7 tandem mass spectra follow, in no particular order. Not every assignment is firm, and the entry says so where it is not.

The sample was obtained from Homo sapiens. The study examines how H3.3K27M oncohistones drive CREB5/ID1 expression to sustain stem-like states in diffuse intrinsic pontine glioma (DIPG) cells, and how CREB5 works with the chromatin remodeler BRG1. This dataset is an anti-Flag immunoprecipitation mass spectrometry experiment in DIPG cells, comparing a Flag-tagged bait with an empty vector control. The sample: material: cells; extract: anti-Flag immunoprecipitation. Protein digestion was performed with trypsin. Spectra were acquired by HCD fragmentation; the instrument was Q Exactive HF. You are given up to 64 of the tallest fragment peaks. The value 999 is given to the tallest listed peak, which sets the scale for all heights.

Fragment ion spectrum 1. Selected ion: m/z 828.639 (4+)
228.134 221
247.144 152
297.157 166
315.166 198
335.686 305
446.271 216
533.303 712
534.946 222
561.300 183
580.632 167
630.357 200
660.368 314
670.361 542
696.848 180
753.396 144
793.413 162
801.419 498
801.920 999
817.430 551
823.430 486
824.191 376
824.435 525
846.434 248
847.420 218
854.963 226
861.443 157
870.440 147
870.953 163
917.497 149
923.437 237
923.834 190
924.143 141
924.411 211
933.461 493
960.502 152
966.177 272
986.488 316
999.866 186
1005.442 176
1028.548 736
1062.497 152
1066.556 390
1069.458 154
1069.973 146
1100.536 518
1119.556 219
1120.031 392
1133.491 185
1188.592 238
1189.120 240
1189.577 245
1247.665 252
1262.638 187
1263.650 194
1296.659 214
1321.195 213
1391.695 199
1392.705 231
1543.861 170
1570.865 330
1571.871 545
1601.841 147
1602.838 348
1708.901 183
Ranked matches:
  AKVD(me)EFPLC(cam)GHM(ox)VSDEYEQLSSEALEAAR	outside chance
  AKVDE(me)FPLC(cam)GHM(ox)VSDEYEQLSSEALEAAR	outside chance
  AK(me)VDEFPLC(cam)GHM(ox)VSDEYEQLSSEALEAAR	outside chance
Annotation (top candidate):
228.134 221 ?
247.144 152 ?
297.157 166 ?
315.166 198 ?
335.686 305 ?
446.271 216 ?
533.303 712 ?
534.946 222 ?
561.300 183 ?
580.632 167 ?
630.357 200 y6
660.368 314 ?
670.361 542 ?
696.848 180 ?
753.396 144 ?
793.413 162 ?
801.419 498 b7
801.920 999 ?
817.430 551 ?
823.430 486 ?
824.191 376 ?
824.435 525 ?
846.434 248 y8
847.420 218 ?
854.963 226 ?
861.443 157 ?
870.440 147 ?
870.953 163 ?
917.497 149 ?
923.437 237 ?
923.834 190 ?
924.143 141 ?
924.411 211 ?
933.461 493 y9
960.502 152 ?
966.177 272 ?
986.488 316 ?
999.866 186 ?
1005.442 176 ?
1028.548 736 y10-H2O
1062.497 152 ?
1066.556 390 ?
1069.458 154 b18++
1069.973 146 ?
1100.536 518 ?
1119.556 219 ?
1120.031 392 ?
1133.491 185 b19++
1188.592 238 ?
1189.120 240 ?
1189.577 245 ?
1247.665 252 ?
1262.638 187 ?
1263.650 194 ?
1296.659 214 ?
1321.195 213 ?
1391.695 199 ?
1392.705 231 ?
1543.861 170 ?
1570.865 330 ?
1571.871 545 ?
1601.841 147 ?
1602.838 348 ?
1708.901 183 ?

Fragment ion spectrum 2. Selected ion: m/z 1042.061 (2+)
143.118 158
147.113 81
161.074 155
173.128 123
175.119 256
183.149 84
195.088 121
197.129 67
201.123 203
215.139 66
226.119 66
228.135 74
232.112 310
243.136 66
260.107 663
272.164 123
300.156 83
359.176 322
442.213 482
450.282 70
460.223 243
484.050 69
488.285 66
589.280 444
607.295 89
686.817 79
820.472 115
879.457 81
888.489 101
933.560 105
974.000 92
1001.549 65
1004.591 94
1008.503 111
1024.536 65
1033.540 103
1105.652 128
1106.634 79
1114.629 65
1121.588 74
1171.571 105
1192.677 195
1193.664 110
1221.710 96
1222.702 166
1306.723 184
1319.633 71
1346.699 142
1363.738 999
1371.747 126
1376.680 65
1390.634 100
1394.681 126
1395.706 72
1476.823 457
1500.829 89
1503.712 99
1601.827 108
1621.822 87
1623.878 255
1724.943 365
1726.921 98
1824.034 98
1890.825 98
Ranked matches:
  (cam)-MAVTFIGNSTAIQELFKR	favoured
Annotation:
143.118 158 ?
147.113 81 ?
161.074 155 a1
173.128 123 VT-CO internal
175.119 256 y1
183.149 84 ?
195.088 121 ?
197.129 67 ?
201.123 203 VT internal
215.139 66 EL-CO internal
226.119 66 ?
228.135 74 ?
232.112 310 a2
243.136 66 EL internal
260.107 663 b2
272.164 123 ?
300.156 83 ?
359.176 322 b3
442.213 482 b4-H2O
450.282 70 y3
460.223 243 b4
484.050 69 ?
488.285 66 ?
589.280 444 b5-H2O
607.295 89 b5
686.817 79 ?
820.472 115 y6
879.457 81 ?
888.489 101 ?
933.560 105 y7
974.000 92 ?
1001.549 65 ?
1004.591 94 y8
1008.503 111 ?
1024.536 65 ?
1033.540 103 prec-NH3++
1105.652 128 y9
1106.634 79 ?
1114.629 65 ?
1121.588 74 ?
1171.571 105 ?
1192.677 195 y10
1193.664 110 ?
1221.710 96 ?
1222.702 166 ?
1306.723 184 y11
1319.633 71 ?
1346.699 142 y12-NH3
1363.738 999 y12
1371.747 126 ?
1376.680 65 ?
1390.634 100 ?
1394.681 126 ?
1395.706 72 ?
1476.823 457 y13
1500.829 89 ?
1503.712 99 b14-NH3
1601.827 108 ?
1621.822 87 ?
1623.878 255 y14
1724.943 365 y15
1726.921 98 ?
1824.034 98 y16
1890.825 98 ?

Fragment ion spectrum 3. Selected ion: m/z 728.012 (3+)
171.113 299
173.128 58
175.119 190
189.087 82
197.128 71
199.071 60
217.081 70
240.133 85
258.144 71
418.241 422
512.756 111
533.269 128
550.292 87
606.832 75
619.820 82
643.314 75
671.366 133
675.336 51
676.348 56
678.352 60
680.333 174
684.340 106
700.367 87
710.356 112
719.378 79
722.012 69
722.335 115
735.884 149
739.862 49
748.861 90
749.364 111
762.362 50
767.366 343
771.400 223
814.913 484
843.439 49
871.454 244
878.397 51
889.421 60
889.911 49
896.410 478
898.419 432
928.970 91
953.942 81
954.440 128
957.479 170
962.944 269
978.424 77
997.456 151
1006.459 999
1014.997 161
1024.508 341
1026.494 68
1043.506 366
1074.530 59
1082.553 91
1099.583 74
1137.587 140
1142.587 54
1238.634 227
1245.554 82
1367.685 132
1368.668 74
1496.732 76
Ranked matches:
  GLSED(-h2o)TTEETLKESFDGSVR	outside chance
  GLSEDTT(-h2o)EETLKESFDGSVR	outside chance
  GLSEDT(-h2o)TEETLKESFDGSVR	outside chance
Annotation (top candidate):
171.113 299 b2
173.128 58 ?
175.119 190 y1
189.087 82 SE-CO internal
197.128 71 ?
199.071 60 D(-h2o)T internal
217.081 70 SE internal
240.133 85 b3-H2O
258.144 71 b3
418.241 422 y4
512.756 111 y9++
533.269 128 y5
550.292 87 ?
606.832 75 ?
619.820 82 y11++
643.314 75 ?
671.366 133 ?
675.336 51 y12-H2O++
676.348 56 ?
678.352 60 ?
680.333 174 y6
684.340 106 y12++
700.367 87 ?
710.356 112 ?
719.378 79 ?
722.012 69 prec-H2O+++
722.335 115 prec-NH3+++
735.884 149 ?
739.862 49 y13-H2O++
748.861 90 y13++
749.364 111 y7-H2O
762.362 50 ?
767.366 343 y7
771.400 223 ?
814.913 484 ?
843.439 49 ?
871.454 244 ?
878.397 51 y8-H2O
889.421 60 y16-H2O++
889.911 49 y16-NH3++
896.410 478 y8
898.419 432 y16++
928.970 91 ?
953.942 81 y17-H2O++
954.440 128 y17-NH3++
957.479 170 ?
962.944 269 y17++
978.424 77 ?
997.456 151 y18-H2O++
1006.459 999 y18++
1014.997 161 ?
1024.508 341 y9
1026.494 68 ?
1043.506 366 ?
1074.530 59 ?
1082.553 91 ?
1099.583 74 ?
1137.587 140 y10
1142.587 54 ?
1238.634 227 y11
1245.554 82 ?
1367.685 132 y12
1368.668 74 ?
1496.732 76 y13

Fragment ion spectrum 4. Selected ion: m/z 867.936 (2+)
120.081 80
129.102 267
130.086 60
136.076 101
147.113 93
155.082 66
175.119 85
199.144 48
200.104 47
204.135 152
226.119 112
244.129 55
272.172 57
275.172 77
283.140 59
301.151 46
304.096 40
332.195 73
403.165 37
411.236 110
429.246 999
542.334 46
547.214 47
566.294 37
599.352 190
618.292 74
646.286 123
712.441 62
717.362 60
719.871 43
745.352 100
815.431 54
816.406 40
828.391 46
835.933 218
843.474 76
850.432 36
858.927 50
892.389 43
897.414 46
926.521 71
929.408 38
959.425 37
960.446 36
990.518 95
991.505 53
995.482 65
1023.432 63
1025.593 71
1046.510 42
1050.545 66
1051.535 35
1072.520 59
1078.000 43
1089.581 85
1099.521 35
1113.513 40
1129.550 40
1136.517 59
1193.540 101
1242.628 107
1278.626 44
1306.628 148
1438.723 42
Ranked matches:
  KDC(pam)EVVM(ox)MIGLPGAGK	favoured
Annotation:
120.081 80 ?
129.102 267 y1-H2O
130.086 60 y1-NH3
136.076 101 ?
147.113 93 y1
155.082 66 PG internal
175.119 85 ?
199.144 48 VV internal
200.104 47 ?
204.135 152 y2
226.119 112 b2-H2O
244.129 55 b2
272.172 57 ?
275.172 77 y3
283.140 59 PGAG internal
301.151 46 ?
304.096 40 C(pam)E internal
332.195 73 y4
403.165 37 C(pam)EV internal
411.236 110 ?
429.246 999 y5
542.334 46 y6
547.214 47 b4
566.294 37 ?
599.352 190 y7
618.292 74 a5
646.286 123 b5
712.441 62 y8
717.362 60 a6
719.871 43 ?
745.352 100 b6
815.431 54 ?
816.406 40 ?
828.391 46 b7-CH4SO
835.933 218 prec-CH4SO++
843.474 76 y9
850.432 36 ?
858.927 50 prec-H2O++
892.389 43 b7
897.414 46 ?
926.521 71 ?
929.408 38 ?
959.425 37 ?
960.446 36 ?
990.518 95 y10
991.505 53 ?
995.482 65 ?
1023.432 63 b8
1025.593 71 ?
1046.510 42 ?
1050.545 66 ?
1051.535 35 ?
1072.520 59 b9-CH4SO
1078.000 43 ?
1089.581 85 y11
1099.521 35 ?
1113.513 40 ?
1129.550 40 ?
1136.517 59 b9
1193.540 101 b10
1242.628 107 b11-CH4SO
1278.626 44 a11
1306.628 148 b11
1438.723 42 ?

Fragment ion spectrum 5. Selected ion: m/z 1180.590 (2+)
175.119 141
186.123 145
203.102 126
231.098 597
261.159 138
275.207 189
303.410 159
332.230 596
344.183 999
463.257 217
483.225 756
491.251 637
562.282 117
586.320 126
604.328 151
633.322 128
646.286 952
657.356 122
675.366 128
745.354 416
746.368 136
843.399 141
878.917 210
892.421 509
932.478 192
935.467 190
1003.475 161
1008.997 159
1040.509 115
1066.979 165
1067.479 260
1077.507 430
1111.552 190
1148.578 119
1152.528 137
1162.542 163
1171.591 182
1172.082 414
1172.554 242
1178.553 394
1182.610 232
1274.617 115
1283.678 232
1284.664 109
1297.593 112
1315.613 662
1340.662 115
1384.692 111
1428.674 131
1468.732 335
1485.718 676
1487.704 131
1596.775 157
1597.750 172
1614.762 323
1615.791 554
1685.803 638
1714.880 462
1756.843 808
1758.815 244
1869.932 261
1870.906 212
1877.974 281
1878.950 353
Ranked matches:
  TELFIAAEGIHTGQFVYC(triox)GKK	probable
Modified residues: trioxidation on C18 | Intensity explained: 83%
Annotation:
175.119 141 ?
186.123 145 GK internal
203.102 126 a2
231.098 597 b2
261.159 138 LF internal
275.207 189 y2
303.410 159 ?
332.230 596 y3
344.183 999 b3
463.257 217 a4
483.225 756 y4
491.251 637 b4
562.282 117 ?
586.320 126 b5-H2O
604.328 151 b5
633.322 128 b12-H2O++
646.286 952 y5
657.356 122 b6-H2O
675.366 128 b6
745.354 416 y6
746.368 136 ?
843.399 141 y15++
878.917 210 y16++
892.421 509 y7
932.478 192 b9
935.467 190 y17++
1003.475 161 y8-NH3
1008.997 159 y18++
1040.509 115 ?
1066.979 165 ?
1067.479 260 ?
1077.507 430 y9
1111.552 190 ?
1148.578 119 ?
1152.528 137 ?
1162.542 163 ?
1171.591 182 prec-H2O++
1172.082 414 prec-NH3++
1172.554 242 ?
1178.553 394 y10
1182.610 232 b11
1274.617 115 ?
1283.678 232 b12
1284.664 109 ?
1297.593 112 y11-H2O
1315.613 662 y11
1340.662 115 b13
1384.692 111 ?
1428.674 131 y12
1468.732 335 b14
1485.718 676 y13
1487.704 131 ?
1596.775 157 y14-H2O
1597.750 172 y14-NH3
1614.762 323 y14
1615.791 554 b15
1685.803 638 y15
1714.880 462 b16
1756.843 808 y16
1758.815 244 ?
1869.932 261 y17
1870.906 212 ?
1877.974 281 b17
1878.950 353 ?

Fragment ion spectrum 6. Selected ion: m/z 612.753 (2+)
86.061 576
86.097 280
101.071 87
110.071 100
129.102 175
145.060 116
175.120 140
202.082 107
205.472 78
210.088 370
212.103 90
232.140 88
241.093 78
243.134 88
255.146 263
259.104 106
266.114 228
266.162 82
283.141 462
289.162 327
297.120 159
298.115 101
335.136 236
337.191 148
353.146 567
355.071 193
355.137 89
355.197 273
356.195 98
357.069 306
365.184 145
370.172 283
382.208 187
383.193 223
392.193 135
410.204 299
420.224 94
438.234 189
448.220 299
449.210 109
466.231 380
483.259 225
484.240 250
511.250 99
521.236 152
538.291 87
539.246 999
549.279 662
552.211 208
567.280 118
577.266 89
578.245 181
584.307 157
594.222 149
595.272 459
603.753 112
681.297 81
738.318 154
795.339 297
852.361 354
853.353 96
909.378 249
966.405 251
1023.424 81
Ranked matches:
  SGGGGGGGGSSW(diox)GGR	probable
Modified residues: dioxidation on W12 | Intensity explained: 20%
Annotation:
86.061 576 ?
86.097 280 ?
101.071 87 ?
110.071 100 ?
129.102 175 ?
145.060 116 b2
175.120 140 y1
202.082 107 b3
205.472 78 ?
210.088 370 ?
212.103 90 ?
232.140 88 y2
241.093 78 b4-H2O
243.134 88 ?
255.146 263 ?
259.104 106 b4
266.114 228 ?
266.162 82 ?
283.141 462 ?
289.162 327 y3
297.120 159 ?
298.115 101 b5-H2O
335.136 236 ?
337.191 148 ?
353.146 567 ?
355.071 193 ?
355.137 89 b6-H2O
355.197 273 ?
356.195 98 ?
357.069 306 ?
365.184 145 ?
370.172 283 ?
382.208 187 ?
383.193 223 ?
392.193 135 ?
410.204 299 ?
420.224 94 ?
438.234 189 ?
448.220 299 ?
449.210 109 ?
466.231 380 ?
483.259 225 ?
484.240 250 ?
511.250 99 ?
521.236 152 ?
538.291 87 ?
539.246 999 ?
549.279 662 ?
552.211 208 ?
567.280 118 ?
577.266 89 ?
578.245 181 ?
584.307 157 ?
594.222 149 ?
595.272 459 ?
603.753 112 prec-H2O++
681.297 81 y6
738.318 154 y7
795.339 297 y8
852.361 354 y9
853.353 96 ?
909.378 249 y10
966.405 251 y11
1023.424 81 y12

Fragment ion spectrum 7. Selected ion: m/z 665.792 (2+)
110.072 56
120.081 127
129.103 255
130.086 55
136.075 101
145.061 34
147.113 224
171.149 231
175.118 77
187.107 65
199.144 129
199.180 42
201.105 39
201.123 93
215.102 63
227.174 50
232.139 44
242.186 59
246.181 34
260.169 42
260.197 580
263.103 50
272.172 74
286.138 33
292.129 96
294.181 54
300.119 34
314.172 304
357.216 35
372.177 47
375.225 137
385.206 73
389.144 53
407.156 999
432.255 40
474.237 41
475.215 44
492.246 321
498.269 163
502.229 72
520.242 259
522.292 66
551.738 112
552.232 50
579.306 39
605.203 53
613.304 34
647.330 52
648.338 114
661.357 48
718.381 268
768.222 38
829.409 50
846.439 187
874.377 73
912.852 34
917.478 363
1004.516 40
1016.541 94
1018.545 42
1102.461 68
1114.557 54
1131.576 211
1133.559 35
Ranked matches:
  EVPMC(pam)SDPEPR	uncertain
Annotation:
110.072 56 ?
120.081 127 ?
129.103 255 ?
130.086 55 ?
136.075 101 ?
145.061 34 ?
147.113 224 ?
171.149 231 ?
175.118 77 y1
187.107 65 ?
199.144 129 ?
199.180 42 ?
201.105 39 ?
201.123 93 a2
215.102 63 ?
227.174 50 ?
232.139 44 ?
242.186 59 ?
246.181 34 ?
260.169 42 ?
260.197 580 ?
263.103 50 ?
272.172 74 y2
286.138 33 ?
292.129 96 ?
294.181 54 ?
300.119 34 ?
314.172 304 ?
357.216 35 ?
372.177 47 ?
375.225 137 ?
385.206 73 ?
389.144 53 ?
407.156 999 ?
432.255 40 ?
474.237 41 ?
475.215 44 ?
492.246 321 ?
498.269 163 y4
502.229 72 ?
520.242 259 ?
522.292 66 ?
551.738 112 y9++
552.232 50 ?
579.306 39 ?
605.203 53 ?
613.304 34 y5
647.330 52 ?
648.338 114 ?
661.357 48 ?
718.381 268 ?
768.222 38 ?
829.409 50 ?
846.439 187 ?
874.377 73 y7
912.852 34 ?
917.478 363 ?
1004.516 40 ?
1016.541 94 ?
1018.545 42 ?
1102.461 68 y9
1114.557 54 ?
1131.576 211 ?
1133.559 35 ?